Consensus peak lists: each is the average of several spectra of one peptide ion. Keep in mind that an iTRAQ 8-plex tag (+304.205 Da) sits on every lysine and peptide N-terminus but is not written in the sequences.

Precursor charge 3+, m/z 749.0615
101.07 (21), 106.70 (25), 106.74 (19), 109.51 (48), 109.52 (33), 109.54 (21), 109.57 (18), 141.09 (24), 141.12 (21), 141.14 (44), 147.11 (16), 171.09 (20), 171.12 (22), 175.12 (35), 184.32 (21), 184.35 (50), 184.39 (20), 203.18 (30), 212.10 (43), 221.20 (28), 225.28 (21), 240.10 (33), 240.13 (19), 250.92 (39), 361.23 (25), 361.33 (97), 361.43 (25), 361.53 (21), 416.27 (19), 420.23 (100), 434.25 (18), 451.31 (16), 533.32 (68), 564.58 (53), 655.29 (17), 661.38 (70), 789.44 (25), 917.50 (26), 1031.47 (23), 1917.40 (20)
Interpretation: DIQQQLAIPNWEQAMR - highly likely, 90%
Theoretical neutral mass: 2244.1628 Da
Explained intensity: 28%
Residues the ladder does not order: L6-I8, P9-M15
Peak annotations: {"Imm-Q": 101.07, "y1": 175.12, "b1": 420.23, "b2": 533.32, "b3": 661.38, "b4": 789.44, "b5": 917.50, "y8": 1031.47}

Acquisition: The origin of the sample is Arabidopsis thaliana. Ion dissociation was performed by HCD.